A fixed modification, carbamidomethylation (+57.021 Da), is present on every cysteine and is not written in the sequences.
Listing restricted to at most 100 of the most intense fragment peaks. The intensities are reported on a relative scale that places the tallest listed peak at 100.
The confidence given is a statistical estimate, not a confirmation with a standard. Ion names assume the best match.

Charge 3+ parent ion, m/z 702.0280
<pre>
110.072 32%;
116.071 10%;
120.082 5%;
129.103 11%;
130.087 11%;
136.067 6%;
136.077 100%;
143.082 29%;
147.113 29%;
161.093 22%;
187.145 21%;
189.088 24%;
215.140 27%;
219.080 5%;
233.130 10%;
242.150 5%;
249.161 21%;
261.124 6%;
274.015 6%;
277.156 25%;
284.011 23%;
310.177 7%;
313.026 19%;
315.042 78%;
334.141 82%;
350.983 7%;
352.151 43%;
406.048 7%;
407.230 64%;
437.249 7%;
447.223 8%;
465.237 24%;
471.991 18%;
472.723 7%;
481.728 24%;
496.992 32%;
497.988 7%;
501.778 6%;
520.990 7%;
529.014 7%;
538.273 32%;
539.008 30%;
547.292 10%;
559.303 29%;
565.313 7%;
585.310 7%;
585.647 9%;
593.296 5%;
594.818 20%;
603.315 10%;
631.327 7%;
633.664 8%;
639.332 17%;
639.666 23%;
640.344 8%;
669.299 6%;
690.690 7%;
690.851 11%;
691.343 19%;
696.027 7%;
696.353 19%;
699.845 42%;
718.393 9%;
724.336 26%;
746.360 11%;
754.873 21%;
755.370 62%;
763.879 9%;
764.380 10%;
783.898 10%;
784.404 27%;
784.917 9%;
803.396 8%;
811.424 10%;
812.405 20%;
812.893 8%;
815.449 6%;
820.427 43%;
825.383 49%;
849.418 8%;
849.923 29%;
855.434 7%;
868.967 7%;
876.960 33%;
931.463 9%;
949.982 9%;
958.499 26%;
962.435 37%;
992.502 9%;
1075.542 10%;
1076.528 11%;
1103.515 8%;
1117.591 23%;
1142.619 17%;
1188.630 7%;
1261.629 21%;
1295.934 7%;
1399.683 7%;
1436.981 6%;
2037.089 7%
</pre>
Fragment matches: 147.113: y(1) | 310.177: y(2) | 407.230: y(3) | 538.273: y(4) | 724.336: y(6) | 825.383: y(7) | 962.435: y(8) | 481.728: y(8)^2 | 1075.542: y(9) | 1261.629: y(11) | 631.327: y(11)^2 | 699.845: y(12)^2 | 763.879: y(13)^2 | 820.427: y(14)^2 | 876.960: y(15)^2 | 958.499: y(16)^2 | 639.332: y(16)^3 | 189.088: b(2) | 352.151: b(3) | 465.237: b(4) | 1142.619: b(10) | 640.344: b(11)^2 | 783.898: b(14)^2 | 849.418: b(15)^2 | 129.103: y(1)-H2O | 130.087: y(1)-NH3 | 261.124: y(4)-NH3^2 | 472.723: y(8)-H2O^2 | 690.851: y(12)-H2O^2 | 691.343: y(12)-NH3^2 | 754.873: y(13)-H2O^2 | 755.370: y(13)-NH3^2 | 811.424: y(14)-H2O^2 | 949.982: y(16)-NH3^2 | 334.141: b(3)-H2O | 447.223: b(4)-H2O | 161.093: a(2) | 696.027: precursor-H2O^3 | 696.353: precursor-NH3^3 | 242.150: int. IQ | 249.161: int. YL-CO | 277.156: int. YL | 437.249: int. HSVI | 110.072: Imm-H | 136.077: Imm-Y | 639.666: y(16)^3 M+1 | 764.380: y(13)^2 M+1
Assignment: STYLIQHSVIHTGEMPYK [almost certain]
Explained intensity: 62% | Bond coverage: 14 of 17 | Protein's organism: Homo sapiens | Residues the ladder does not order: S1-T2, S8-V9, G13-E14

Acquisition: The analysed material came from Homo sapiens. Peptides were generated by digestion with trypsin. The technique used to fragment the peptides was HCD.